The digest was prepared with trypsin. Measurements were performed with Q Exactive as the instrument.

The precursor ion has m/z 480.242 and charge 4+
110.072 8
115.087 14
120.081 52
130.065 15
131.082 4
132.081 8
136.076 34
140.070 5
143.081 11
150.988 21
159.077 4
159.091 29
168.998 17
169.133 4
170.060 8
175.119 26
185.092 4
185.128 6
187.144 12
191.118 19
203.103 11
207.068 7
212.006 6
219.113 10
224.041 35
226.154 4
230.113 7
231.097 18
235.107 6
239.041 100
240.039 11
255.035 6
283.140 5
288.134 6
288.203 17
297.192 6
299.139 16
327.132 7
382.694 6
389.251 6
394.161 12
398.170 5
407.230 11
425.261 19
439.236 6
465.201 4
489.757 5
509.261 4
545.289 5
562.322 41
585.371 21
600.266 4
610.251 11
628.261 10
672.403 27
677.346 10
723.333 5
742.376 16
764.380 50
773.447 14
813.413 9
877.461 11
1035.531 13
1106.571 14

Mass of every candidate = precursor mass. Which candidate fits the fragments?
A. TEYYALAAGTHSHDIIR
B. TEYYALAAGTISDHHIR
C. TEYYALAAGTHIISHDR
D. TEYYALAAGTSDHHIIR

Option B, TEYYALAAGTISDHHIR. Matched fragment ions of the b and y series: 10 for A, 15 for B, 9 for C and 10 for D.

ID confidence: almost certain
Fragment ions: 175.119 = y1, 288.203 = y2, 425.261 = y3, 562.322 = y4, 677.346 = y5, 764.380 = y6, 382.694 = y6²⁺, 877.461 = y7, 439.236 = y7²⁺, 489.757 = y8²⁺, 1035.531 = y9, 1106.571 = y10, 231.097 = b2, 394.161 = b3, 628.261 = b5, 545.289 = y4-NH3, 509.261 = y9-H2O²⁺, 610.251 = b5-H2O, 723.333 = b6-H2O, 203.103 = a2, 600.266 = a5, 230.113 = internal-AGT, 398.170 = internal-YYA, 110.072 = immonium H, 136.076 = immonium Y